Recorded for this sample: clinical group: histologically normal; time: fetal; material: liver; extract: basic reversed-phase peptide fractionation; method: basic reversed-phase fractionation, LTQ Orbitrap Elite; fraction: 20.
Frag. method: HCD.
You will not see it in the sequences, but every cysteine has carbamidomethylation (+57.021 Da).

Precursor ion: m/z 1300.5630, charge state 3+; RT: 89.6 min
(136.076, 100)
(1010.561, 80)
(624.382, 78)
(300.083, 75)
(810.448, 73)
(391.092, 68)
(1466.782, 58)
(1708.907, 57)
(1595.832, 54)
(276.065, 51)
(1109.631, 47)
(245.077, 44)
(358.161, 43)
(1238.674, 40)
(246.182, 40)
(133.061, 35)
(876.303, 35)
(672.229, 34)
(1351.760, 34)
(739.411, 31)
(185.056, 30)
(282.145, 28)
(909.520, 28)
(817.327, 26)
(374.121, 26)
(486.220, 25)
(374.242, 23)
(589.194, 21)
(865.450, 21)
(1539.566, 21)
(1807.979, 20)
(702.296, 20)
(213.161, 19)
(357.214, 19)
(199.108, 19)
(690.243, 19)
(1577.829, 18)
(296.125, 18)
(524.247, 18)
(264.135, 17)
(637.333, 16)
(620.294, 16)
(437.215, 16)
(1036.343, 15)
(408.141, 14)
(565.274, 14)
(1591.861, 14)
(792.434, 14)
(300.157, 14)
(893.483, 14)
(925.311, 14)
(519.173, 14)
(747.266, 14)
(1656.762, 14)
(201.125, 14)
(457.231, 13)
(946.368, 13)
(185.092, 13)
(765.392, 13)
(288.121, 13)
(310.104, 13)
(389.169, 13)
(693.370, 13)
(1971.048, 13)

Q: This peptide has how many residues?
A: A total of 34 residues.

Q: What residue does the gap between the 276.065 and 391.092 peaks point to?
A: The observed gap, 115.027, agrees with the residue mass of aspartate (D), 115.027.

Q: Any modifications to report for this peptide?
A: No, none.

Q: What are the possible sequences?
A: DCDPTTGETDDEGYEDEYVLEDLEVTVADHIQKV
Certainty: confident

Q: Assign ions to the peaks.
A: 246.182 [y2]; 374.242 [y3]; 624.382 [y5]; 739.411 [y6]; 810.448 [y7]; 909.520 [y8]; 1010.561 [y9]; 1109.631 [y10]; 1238.674 [y11]; 1351.760 [y12]; 1466.782 [y13]; 1595.832 [y14]; 1708.907 [y15]; 1807.979 [y16]; 1971.048 [y17]; 276.065 [b2]; 391.092 [b3]; 589.194 [b5]; 690.243 [b6]; 747.266 [b7]; 876.303 [b8]; 357.214 [y3-NH3]; 792.434 [y7-H2O]; 1577.829 [y14-H2O]; 672.229 [b6-H2O]; 199.108 [internal PT]; 201.125 [internal VT]; 213.161 [internal VL]; 245.077 [internal DE]; 282.145 [internal PTT-H2O]; 288.121 [internal TGE]; 300.157 [internal PTT]; 358.161 [internal LED]; 374.121 [internal EDE]; 389.169 [internal TTGE]; 408.141 [internal YED]; 437.215 [internal ADHI]; 457.231 [internal VLED]; 486.220 [internal PTTGE]; 136.076 [imm Y]

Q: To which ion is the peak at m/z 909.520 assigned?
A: That peak, m/z 909.520, is y8: the last 8 residues (VADHIQKV), charge 1+.